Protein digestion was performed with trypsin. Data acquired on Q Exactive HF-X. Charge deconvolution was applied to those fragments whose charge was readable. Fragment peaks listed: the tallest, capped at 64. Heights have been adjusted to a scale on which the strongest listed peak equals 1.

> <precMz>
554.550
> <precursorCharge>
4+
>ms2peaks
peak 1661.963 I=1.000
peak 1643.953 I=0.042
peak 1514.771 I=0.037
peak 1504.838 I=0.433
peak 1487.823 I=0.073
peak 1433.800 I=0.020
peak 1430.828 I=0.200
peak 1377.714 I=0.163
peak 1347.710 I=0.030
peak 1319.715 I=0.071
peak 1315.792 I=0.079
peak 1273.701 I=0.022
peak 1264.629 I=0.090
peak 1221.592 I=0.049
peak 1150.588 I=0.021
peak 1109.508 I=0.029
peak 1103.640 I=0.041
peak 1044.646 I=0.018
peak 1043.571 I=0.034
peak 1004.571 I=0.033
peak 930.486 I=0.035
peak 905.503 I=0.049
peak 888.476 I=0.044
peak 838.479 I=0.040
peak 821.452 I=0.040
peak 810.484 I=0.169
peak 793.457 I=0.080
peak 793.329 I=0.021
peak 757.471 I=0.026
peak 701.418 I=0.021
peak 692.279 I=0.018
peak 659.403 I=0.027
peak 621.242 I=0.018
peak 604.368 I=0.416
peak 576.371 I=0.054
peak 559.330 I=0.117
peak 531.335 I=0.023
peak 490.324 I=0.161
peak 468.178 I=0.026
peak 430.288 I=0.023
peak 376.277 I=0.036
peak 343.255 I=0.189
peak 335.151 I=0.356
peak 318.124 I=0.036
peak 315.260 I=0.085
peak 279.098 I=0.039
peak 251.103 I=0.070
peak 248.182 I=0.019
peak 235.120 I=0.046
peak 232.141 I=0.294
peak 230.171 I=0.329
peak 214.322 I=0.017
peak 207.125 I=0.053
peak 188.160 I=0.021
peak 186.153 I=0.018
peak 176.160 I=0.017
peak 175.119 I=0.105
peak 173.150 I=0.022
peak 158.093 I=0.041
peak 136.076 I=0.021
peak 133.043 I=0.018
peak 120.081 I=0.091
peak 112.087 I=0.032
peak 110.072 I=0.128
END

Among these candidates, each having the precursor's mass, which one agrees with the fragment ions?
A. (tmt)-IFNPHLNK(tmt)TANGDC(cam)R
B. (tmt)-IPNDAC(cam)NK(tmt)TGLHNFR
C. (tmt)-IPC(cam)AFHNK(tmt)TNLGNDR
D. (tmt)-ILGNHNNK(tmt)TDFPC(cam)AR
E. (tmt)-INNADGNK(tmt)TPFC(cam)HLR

The answer is A. b and y ions matched: 14 for A, 2 for B, 3 for C, 3 for D and 2 for E.

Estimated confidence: firm
Marked peaks: 175.119 y(1) | 335.151 y(2) | 621.242 y(5) | 692.279 y(6) | 793.329 y(7) | 1150.588 y(8) | 1264.629 y(9) | 1377.714 y(10) | 1514.771 y(11) | 343.255 b(1) | 490.324 b(2) | 604.368 b(3) | 701.418 b(4) | 838.479 b(5) | 158.093 y(1)-NH3 | 318.124 y(2)-NH3 | 821.452 b(5)-NH3 | 315.260 a(1) | 576.371 a(3) | 810.484 a(5) | 110.072 imm(H) | 112.087 imm(R-NH3) | 120.081 imm(F) | 133.043 imm(C(cam)) | 230.171 cleaved tag